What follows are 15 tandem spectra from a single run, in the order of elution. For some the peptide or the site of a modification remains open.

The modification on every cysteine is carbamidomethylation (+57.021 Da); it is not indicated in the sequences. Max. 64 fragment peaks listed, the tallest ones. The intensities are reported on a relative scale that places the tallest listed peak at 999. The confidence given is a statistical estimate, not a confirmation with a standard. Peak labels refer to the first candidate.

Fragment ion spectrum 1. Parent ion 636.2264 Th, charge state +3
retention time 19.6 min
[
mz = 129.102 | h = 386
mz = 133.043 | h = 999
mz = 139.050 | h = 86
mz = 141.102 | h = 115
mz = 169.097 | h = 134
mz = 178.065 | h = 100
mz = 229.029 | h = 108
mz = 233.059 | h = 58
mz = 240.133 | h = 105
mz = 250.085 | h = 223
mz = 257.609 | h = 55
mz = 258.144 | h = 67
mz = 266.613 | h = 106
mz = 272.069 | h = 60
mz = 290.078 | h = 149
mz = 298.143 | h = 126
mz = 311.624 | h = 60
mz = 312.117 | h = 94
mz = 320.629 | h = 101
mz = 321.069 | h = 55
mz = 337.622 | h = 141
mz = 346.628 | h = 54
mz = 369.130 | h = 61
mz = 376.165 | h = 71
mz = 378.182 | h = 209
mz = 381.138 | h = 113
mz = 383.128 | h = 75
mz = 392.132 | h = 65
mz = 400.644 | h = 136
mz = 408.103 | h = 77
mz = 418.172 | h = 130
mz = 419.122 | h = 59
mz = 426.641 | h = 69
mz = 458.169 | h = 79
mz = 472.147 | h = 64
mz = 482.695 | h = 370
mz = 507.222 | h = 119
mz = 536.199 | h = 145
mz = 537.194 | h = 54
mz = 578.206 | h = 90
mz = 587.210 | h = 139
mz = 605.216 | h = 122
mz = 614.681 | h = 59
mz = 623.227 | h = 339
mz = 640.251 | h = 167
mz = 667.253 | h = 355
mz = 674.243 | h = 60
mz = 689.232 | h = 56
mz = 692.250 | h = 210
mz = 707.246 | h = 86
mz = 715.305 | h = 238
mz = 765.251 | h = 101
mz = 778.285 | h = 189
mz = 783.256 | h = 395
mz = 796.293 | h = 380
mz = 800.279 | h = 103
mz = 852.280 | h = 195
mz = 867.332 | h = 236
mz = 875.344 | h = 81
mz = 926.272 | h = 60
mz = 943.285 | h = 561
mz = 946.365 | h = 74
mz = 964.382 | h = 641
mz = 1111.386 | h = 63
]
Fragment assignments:
imm(C(cam)): 133.043
internal-PA-CO: 141.102
internal-PA: 169.097
internal-EK-H2O: 240.133
y2: 250.085
internal-EK: 258.144
internal-EC-H2O: 272.069
internal-EC: 290.078
b5²⁺: 312.117
internal-CC: 321.069
b3: 376.165
y3: 378.182
b6-H2O²⁺: 383.128
b6²⁺: 392.132
internal-SCC: 408.103
internal-CEK: 418.172
internal-ECE: 419.122
internal-CPAE: 458.169
b7²⁺: 472.147
y8²⁺: 482.695
y4: 507.222
b4: 536.199
internal-CEKC: 578.206
internal-PAECE: 587.210
b5-H2O: 605.216
b5: 623.227
y5: 667.253
internal-PAECEK: 715.305
b12²⁺: 765.251
y6-H2O: 778.285
b6: 783.256
y6: 796.293
y7: 867.332
b7: 943.285
y8-H2O: 946.365
y8: 964.382
b9: 1111.386
Candidate: KSCCSCCPAECEKCA
Est. probability: 99%

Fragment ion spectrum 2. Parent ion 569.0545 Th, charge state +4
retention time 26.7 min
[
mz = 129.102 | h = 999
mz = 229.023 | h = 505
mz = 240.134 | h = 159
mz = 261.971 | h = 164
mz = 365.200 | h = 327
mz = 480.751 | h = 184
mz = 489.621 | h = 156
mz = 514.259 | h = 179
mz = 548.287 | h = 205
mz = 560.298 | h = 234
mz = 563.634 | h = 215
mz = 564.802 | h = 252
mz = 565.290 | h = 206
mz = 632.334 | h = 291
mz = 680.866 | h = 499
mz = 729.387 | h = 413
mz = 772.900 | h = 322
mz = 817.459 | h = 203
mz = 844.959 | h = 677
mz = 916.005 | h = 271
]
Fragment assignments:
b2-H2O: 240.134
y6²⁺: 365.200
b5: 514.259
y16³⁺: 563.634
parent-NH3⁴⁺: 564.802
y5: 632.334
b14²⁺: 680.866
y6: 729.387
b16²⁺: 772.900
y16²⁺: 844.959
y18²⁺: 916.005
Candidate: KENAAAPSPVRAPAPSPAKEER
Est. probability: 90%

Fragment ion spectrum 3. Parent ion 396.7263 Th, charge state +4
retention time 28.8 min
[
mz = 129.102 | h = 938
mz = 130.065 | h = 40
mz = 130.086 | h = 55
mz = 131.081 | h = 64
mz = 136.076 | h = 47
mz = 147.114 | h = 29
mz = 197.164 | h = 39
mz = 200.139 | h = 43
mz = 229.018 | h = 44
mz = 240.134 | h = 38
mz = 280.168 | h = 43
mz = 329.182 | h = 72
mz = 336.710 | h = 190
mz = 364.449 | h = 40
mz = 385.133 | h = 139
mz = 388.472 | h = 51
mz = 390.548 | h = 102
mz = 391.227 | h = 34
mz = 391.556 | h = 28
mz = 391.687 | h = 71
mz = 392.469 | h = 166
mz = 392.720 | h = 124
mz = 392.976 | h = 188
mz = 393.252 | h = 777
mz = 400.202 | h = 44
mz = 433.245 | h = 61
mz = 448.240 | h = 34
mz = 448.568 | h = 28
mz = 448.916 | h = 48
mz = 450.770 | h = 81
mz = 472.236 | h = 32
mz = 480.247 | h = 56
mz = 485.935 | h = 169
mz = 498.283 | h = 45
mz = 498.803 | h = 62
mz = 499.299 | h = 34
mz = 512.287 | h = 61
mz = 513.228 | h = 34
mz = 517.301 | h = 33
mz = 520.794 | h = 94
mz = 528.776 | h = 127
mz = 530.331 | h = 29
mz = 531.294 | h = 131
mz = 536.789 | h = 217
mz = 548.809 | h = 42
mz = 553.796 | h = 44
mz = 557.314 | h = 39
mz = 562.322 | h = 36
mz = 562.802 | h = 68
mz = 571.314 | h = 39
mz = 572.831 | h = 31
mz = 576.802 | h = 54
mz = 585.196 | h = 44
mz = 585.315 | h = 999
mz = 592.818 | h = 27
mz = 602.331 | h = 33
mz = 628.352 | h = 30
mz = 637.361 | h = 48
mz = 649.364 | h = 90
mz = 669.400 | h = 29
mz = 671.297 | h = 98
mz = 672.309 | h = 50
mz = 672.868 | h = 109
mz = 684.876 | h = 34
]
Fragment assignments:
internal-AK: 200.139
internal-PGDD: 385.133
y10³⁺: 390.548
b8-NH3²⁺: 391.687
parent-NH3⁴⁺: 392.469
parent-NH3⁴⁺ iso1: 392.720
y6²⁺: 393.252
b8²⁺: 400.202
y11³⁺: 433.245
y7²⁺: 450.770
y13³⁺: 485.935
y4: 530.331
y9²⁺: 536.789
y10-NH3²⁺: 576.802
y10²⁺: 585.315
y11²⁺: 649.364
y5-NH3: 669.400
y12²⁺: 684.876
Candidate: KSAKPGDDVRERII
Est. probability: 99%

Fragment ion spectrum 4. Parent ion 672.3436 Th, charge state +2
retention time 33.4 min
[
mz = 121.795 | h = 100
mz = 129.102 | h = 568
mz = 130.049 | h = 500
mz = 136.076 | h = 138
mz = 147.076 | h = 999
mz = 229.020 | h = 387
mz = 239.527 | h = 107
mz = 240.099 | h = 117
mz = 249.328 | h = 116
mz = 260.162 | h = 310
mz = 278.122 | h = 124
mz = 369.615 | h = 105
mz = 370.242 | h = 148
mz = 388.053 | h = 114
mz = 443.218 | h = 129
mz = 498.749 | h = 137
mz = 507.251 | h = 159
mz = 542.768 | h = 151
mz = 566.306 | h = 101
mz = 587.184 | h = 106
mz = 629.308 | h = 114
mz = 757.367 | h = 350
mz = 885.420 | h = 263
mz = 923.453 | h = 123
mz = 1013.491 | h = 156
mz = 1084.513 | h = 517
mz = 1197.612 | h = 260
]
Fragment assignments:
y1-NH3: 130.049
y1: 147.076
y2: 260.162
b3: 370.242
b7²⁺: 443.218
b8²⁺: 507.251
b9²⁺: 542.768
b6: 757.367
b7: 885.420
b8: 1013.491
b9: 1084.513
b10: 1197.612
Candidate: KQLEEEQQALQ
Est. probability: 99%

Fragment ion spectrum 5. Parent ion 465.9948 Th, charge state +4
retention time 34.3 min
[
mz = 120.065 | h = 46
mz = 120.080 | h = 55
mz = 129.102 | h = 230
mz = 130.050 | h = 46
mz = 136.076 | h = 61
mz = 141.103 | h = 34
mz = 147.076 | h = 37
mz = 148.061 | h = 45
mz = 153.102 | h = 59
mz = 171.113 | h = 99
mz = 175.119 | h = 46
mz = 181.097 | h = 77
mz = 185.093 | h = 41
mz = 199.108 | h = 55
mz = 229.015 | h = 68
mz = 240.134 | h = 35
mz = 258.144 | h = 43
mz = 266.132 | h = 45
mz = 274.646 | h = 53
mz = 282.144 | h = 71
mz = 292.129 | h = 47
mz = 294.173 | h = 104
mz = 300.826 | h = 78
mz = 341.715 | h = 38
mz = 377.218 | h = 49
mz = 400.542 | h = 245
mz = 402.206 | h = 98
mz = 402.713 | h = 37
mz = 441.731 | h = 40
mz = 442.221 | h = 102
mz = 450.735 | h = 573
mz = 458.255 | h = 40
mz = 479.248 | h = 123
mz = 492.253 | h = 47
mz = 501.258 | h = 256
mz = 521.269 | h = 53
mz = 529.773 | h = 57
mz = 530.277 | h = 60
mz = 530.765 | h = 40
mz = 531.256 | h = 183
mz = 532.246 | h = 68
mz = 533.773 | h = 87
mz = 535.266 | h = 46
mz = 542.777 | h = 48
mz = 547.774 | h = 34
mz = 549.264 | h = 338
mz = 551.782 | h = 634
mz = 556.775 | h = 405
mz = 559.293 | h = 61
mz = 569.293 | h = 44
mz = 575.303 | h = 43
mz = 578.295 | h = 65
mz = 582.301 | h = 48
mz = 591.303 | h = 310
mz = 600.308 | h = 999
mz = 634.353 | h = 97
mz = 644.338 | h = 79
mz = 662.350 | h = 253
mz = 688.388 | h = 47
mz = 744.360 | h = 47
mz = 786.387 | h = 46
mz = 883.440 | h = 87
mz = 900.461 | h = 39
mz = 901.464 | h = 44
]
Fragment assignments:
imm(F): 120.080
internal-PT-CO: 171.113
y1: 175.119
internal-PT-H2O: 181.097
internal-PS: 185.093
internal-PT: 199.108
b2-H2O: 240.134
b2: 258.144
b5-H2O²⁺: 266.132
internal-FGS: 292.129
y4²⁺: 294.173
y7³⁺: 300.826
a3: 377.218
y10³⁺: 400.542
y6²⁺: 402.206
y7-H2O²⁺: 441.731
y7-NH3²⁺: 442.221
y7²⁺: 450.735
y8-H2O²⁺: 492.253
y8²⁺: 501.258
b10-NH3²⁺: 521.269
b10²⁺: 529.773
b10²⁺ iso1: 530.277
b5-H2O: 531.256
y9-H2O²⁺: 542.777
b5: 549.264
y9²⁺: 551.782
y15³⁺: 578.295
y10-H2O²⁺: 591.303
y10²⁺: 600.308
a6: 634.353
b6-H2O: 644.338
b6: 662.350
y6-NH3: 786.387
y7-NH3: 883.440
y7: 900.461
y7 iso1: 901.464
Candidate: KEFGSLPTTPSEQRQR
Est. probability: 99%

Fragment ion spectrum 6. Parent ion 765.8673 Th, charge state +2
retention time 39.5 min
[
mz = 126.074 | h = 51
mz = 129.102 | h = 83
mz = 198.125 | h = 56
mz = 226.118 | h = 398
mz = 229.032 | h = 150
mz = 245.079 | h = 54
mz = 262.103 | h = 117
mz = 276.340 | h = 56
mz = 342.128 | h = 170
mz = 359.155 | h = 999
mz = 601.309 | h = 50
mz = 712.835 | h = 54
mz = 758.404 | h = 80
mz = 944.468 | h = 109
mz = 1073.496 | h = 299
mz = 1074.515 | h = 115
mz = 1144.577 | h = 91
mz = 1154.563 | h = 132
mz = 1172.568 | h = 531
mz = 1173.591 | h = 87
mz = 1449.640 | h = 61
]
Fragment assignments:
internal-PQ-CO: 198.125
internal-PQ: 226.118
y2-NH3: 245.079
y2: 262.103
y3-NH3: 342.128
y3: 359.155
b8: 758.404
b10: 944.468
a12: 1144.577
b12-H2O: 1154.563
b12: 1172.568
Candidate: KAALSASEGEEVPQD
Est. probability: 90%

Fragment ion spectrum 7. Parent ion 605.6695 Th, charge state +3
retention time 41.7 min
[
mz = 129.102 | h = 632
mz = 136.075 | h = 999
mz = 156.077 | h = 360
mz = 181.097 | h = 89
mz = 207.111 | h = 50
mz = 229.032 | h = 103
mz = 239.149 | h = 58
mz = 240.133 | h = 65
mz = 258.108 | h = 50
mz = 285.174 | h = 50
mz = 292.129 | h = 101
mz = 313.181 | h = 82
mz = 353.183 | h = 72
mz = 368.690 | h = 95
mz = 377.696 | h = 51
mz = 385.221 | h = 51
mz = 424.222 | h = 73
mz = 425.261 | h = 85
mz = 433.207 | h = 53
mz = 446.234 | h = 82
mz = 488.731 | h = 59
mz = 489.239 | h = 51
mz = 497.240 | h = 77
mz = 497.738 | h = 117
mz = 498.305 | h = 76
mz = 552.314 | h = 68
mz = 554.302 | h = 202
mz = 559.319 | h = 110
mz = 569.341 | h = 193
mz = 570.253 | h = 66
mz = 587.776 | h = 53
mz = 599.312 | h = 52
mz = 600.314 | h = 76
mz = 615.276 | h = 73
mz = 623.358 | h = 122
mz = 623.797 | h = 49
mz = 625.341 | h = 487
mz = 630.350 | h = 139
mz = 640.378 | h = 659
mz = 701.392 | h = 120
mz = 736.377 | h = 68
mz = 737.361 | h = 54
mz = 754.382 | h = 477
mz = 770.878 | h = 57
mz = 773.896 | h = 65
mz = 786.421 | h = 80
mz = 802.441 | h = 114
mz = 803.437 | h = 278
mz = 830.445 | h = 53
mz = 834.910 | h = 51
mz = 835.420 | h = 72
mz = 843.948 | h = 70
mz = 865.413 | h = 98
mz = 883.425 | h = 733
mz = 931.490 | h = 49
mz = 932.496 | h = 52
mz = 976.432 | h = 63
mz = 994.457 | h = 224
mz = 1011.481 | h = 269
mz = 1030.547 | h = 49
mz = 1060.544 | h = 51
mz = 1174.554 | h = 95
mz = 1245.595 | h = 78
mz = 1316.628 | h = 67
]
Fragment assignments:
y4: 446.234
y5: 559.319
y6: 630.350
y7: 701.392
y8: 802.441
y16²⁺: 843.948
y10: 1030.547
Candidate: KDIDGKKDITAALAAER
Est. probability: 90%
Further peaks fit a co-eluting peptide: KQQLAAYQEEAERLH (3+), giving y1 156.077, b3 385.221, y3 425.261, b4 498.305, y4 554.302, b5 569.341, y5 625.341, b6 640.378, y6 754.382, b7 803.437, y7 883.425, y8 1011.481, b9 1060.544, y11 1316.628

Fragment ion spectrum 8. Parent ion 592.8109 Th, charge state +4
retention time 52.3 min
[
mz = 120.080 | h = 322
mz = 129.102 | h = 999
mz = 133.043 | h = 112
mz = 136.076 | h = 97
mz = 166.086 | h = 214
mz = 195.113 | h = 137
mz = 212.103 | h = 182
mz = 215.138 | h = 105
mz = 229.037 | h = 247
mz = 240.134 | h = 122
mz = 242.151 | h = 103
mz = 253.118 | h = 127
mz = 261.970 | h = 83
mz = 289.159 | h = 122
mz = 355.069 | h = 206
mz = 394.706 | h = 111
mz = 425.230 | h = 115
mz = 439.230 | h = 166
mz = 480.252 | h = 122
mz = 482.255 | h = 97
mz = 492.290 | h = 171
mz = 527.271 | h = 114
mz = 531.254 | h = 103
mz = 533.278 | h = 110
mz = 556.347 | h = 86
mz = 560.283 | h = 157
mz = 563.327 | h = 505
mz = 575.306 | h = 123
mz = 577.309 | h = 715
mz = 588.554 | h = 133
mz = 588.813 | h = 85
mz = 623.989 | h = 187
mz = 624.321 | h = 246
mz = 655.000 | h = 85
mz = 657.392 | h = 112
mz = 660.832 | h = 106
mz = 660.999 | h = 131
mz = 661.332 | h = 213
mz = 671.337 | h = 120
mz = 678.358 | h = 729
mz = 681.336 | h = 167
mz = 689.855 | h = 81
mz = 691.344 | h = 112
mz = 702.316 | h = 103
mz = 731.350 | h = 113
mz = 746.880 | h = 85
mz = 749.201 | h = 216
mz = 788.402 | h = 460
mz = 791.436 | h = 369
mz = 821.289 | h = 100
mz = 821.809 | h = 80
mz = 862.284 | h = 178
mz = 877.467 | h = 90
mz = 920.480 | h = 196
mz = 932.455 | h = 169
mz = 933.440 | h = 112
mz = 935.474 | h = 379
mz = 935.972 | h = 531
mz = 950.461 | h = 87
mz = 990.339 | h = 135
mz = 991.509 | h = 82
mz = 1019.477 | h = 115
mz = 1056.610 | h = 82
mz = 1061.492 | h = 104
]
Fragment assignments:
imm(F): 120.080
b2-H2O: 240.134
b8²⁺: 439.230
b4-NH3: 482.255
y4: 492.290
y5: 563.327
parent-NH3⁴⁺: 588.554
y17³⁺: 623.989
y17³⁺ iso1: 624.321
b12²⁺: 660.832
y6-NH3: 661.332
y6: 678.358
y12-NH3²⁺: 681.336
y12²⁺: 689.855
y7: 791.436
b8: 877.467
y8: 920.480
y17²⁺: 935.474
y17²⁺ iso1: 935.972
Candidate: KELQPGSHIQSDKEIDAFVRA
Est. probability: 90%

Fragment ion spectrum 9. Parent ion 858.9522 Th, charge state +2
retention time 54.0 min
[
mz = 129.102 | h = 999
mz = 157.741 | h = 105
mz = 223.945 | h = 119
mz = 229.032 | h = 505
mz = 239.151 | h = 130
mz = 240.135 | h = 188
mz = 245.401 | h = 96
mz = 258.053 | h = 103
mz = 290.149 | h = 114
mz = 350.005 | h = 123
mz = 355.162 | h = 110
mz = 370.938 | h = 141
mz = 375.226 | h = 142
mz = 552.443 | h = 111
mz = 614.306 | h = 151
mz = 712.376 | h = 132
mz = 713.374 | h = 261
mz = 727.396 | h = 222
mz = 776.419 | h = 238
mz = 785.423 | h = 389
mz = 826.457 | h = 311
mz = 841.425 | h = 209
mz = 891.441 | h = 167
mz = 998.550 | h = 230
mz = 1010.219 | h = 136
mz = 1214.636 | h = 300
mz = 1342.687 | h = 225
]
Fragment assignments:
y3: 375.226
b6: 614.306
b7: 727.396
b15-H2O²⁺: 776.419
b15²⁺: 785.423
b8: 826.457
y8: 891.441
b10: 998.550
b12: 1214.636
b13: 1342.687
Candidate: KSSPVDLVTATDQKVE
Est. probability: 90%

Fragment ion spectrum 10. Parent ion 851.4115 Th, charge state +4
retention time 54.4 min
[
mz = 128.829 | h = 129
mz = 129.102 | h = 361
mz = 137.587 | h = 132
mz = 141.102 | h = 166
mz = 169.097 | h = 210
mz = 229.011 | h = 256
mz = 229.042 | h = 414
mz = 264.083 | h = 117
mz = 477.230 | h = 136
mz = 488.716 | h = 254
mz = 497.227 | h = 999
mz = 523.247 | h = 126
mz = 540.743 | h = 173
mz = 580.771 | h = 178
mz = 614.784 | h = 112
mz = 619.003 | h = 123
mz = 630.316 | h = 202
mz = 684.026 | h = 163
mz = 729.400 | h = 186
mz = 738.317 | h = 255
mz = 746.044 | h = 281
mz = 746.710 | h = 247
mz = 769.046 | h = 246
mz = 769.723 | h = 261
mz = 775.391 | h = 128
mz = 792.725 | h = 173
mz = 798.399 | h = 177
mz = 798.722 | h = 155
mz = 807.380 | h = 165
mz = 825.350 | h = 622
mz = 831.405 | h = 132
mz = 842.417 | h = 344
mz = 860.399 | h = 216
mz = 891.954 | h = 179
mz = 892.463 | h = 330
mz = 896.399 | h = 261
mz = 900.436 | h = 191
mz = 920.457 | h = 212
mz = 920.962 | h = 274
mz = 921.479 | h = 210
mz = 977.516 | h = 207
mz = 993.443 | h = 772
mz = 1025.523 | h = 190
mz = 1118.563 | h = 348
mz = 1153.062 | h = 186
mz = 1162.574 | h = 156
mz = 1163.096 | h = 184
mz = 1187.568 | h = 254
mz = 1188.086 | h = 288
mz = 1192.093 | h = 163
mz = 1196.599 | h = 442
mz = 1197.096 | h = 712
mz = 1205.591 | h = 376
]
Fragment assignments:
internal-AP-CO: 141.102
internal-AP: 169.097
y4: 477.230
y10-NH3²⁺: 488.716
y10²⁺: 497.227
y11²⁺: 540.743
b10²⁺: 580.771
b11²⁺: 630.316
b19³⁺: 684.026
b6: 729.400
y7: 738.317
b21³⁺: 746.044
y8: 825.350
b15²⁺: 842.417
y18²⁺: 860.399
b16²⁺: 891.954
b16²⁺ iso1: 892.463
y9: 896.399
b17²⁺: 920.457
b17²⁺ iso1: 920.962
y10: 993.443
b19²⁺: 1025.523
b21²⁺: 1118.563
b22-H2O²⁺: 1153.062
b23-H2O²⁺: 1196.599
b23-NH3²⁺: 1197.096
b23²⁺: 1205.591
Candidate: KRFPEAPSCSVSISHVGPIADSSPASSSSKSQD
Est. probability: 90%

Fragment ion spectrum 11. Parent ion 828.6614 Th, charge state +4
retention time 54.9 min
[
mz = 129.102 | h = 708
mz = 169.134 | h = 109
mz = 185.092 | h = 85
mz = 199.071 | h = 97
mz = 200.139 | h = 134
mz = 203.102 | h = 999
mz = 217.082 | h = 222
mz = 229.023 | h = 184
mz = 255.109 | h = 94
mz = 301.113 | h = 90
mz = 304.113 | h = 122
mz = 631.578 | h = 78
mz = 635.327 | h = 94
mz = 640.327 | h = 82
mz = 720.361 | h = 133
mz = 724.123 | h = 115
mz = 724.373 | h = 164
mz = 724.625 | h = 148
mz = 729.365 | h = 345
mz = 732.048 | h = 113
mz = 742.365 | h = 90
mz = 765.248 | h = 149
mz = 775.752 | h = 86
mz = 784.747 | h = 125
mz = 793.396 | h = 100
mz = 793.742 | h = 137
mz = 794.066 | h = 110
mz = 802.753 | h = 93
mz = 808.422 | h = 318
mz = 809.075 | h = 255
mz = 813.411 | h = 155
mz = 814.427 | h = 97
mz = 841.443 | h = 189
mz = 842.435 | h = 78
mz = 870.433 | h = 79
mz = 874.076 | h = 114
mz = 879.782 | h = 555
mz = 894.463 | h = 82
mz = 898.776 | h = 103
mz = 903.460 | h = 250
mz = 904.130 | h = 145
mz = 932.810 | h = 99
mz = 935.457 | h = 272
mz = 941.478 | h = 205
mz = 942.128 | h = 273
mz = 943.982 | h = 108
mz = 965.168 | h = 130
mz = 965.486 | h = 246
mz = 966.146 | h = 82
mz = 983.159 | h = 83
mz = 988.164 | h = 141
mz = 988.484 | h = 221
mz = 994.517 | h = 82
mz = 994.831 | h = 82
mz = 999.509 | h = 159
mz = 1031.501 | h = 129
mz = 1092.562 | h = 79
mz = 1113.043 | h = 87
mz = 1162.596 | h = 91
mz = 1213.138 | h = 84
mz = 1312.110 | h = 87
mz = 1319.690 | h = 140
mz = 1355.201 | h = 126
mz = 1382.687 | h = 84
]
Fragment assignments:
y2-H2O: 185.092
internal-SE-H2O: 199.071
b2: 200.139
y2: 203.102
internal-SE: 217.082
internal-DAN: 301.113
internal-DST: 304.113
b12²⁺: 635.327
b14-H2O²⁺: 720.361
b14²⁺: 729.365
b21³⁺: 732.048
b23³⁺: 784.747
b24³⁺: 808.422
a8: 814.427
b25³⁺: 841.443
b8: 842.435
y18-H2O²⁺: 870.433
b26³⁺: 879.782
b27³⁺: 903.460
b18²⁺: 935.457
b28³⁺: 941.478
b29³⁺: 965.168
b19²⁺: 999.509
Candidate: KAPTTVEDRVGDSTPVSEKPVSAAVDANASESP
Est. probability: 90%

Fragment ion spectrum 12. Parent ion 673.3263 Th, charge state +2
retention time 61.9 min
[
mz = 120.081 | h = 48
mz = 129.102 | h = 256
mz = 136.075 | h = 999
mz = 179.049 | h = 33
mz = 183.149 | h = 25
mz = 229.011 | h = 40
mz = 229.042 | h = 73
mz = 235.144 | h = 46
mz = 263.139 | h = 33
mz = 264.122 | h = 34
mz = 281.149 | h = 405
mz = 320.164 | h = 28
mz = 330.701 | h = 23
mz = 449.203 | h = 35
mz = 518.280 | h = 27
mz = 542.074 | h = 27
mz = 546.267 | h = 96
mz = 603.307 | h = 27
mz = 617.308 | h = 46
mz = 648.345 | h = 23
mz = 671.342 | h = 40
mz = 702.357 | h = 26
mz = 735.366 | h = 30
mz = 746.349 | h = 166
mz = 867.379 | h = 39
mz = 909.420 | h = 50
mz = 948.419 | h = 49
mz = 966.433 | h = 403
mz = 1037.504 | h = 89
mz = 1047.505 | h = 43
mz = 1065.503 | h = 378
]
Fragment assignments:
imm(Y): 136.075
y2-H2O: 263.139
y2: 281.149
internal-EYGV: 449.203
b5: 546.267
b6: 617.308
b7: 746.349
b8: 909.420
b9-H2O: 948.419
b9: 966.433
a10: 1037.504
b10: 1065.503
Candidate: KSCAVAEYGVYV
Est. probability: 99%

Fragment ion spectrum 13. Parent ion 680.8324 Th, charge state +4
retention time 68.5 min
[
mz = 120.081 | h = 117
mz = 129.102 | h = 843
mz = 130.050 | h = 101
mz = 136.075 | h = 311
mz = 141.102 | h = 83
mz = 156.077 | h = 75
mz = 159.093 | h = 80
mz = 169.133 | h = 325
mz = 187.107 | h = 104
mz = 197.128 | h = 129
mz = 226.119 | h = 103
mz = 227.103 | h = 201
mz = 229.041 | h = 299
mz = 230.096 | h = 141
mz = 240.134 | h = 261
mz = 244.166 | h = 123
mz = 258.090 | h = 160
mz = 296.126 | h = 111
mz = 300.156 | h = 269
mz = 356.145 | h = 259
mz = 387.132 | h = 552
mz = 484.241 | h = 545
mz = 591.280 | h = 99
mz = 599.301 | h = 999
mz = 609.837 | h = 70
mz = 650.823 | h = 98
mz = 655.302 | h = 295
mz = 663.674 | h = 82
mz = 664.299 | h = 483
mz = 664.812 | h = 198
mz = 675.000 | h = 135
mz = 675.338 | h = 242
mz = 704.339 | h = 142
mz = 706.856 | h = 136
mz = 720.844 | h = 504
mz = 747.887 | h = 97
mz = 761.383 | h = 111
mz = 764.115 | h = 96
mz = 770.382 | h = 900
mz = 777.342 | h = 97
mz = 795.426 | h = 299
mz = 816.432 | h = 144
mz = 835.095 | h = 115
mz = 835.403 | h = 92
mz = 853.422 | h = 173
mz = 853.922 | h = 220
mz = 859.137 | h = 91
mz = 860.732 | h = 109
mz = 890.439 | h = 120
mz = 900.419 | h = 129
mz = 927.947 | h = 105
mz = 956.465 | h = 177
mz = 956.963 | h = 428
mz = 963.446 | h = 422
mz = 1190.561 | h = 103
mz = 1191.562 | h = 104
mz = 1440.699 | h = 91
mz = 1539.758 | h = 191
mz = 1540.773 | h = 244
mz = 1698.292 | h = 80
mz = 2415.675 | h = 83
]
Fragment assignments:
internal-VP-CO: 169.133
y3²⁺: 187.107
internal-VP: 197.128
b2-H2O: 226.119
b2-NH3: 227.103
internal-PC-CO: 230.096
y2: 244.166
internal-PC: 258.090
y5²⁺: 300.156
internal-PEE: 356.145
internal-PCE: 387.132
y4-H2O: 484.241
y10²⁺: 591.280
y5: 599.301
b12-H2O²⁺: 655.302
b12²⁺: 664.299
b13²⁺: 720.844
b14-H2O²⁺: 761.383
b14²⁺: 770.382
y7: 795.426
b17²⁺: 963.446
b11: 1190.561
b11 iso1: 1191.562
b13: 1440.699
b14: 1539.758
b14 iso1: 1540.773
Candidate: KDTSSEEVNLSHIVPCEPVPEEKP
Est. probability: 90%

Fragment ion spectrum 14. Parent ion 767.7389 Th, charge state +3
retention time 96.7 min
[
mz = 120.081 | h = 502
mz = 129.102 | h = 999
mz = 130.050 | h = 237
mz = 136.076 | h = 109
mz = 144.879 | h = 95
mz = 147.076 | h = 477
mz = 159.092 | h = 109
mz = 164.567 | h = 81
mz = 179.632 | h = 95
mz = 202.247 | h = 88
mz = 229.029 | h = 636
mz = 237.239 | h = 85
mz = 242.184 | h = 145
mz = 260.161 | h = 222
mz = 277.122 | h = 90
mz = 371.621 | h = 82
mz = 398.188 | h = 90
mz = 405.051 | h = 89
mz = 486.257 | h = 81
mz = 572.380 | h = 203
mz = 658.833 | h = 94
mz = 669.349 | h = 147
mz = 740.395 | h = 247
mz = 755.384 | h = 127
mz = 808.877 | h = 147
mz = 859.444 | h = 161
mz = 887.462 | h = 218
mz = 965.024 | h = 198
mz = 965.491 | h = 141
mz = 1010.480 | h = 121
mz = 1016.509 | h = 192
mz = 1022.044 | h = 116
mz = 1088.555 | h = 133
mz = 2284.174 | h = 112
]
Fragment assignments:
imm(F): 120.081
y1-NH3: 130.050
y1: 147.076
y2: 260.161
y5: 572.380
b7: 669.349
b8: 740.395
b16²⁺: 808.877
b9: 887.462
b10: 1016.509
Candidate: KGPDGLTAFEATDNQAIKALLQ
Est. probability: 90%

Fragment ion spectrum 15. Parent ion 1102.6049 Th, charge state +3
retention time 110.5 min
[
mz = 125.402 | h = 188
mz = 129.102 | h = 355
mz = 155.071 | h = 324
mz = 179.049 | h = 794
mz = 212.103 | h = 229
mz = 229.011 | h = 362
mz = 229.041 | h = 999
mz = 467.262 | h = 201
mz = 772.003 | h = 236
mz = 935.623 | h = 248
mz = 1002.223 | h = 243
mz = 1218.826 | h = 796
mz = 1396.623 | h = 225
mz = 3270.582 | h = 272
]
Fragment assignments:
y1: 179.049
b15²⁺: 772.003
b9: 935.623
b12: 1218.826
Candidate: KGLLPLVTILGLPNLPIDFPTSAACQAVAGVC
Est. probability: 60%
Other contenders: another sequence or form (40%)

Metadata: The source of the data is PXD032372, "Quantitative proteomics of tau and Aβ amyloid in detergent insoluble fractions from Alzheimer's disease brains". Derived from Homo sapiens. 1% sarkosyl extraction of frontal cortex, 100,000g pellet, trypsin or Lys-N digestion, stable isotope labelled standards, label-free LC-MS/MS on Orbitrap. Sample conditions: material: frontal cortex; clinical group: Alzheimer's disease. Digestion enzyme: Lys-N. Acquired on Orbitrap Eclipse with HCD.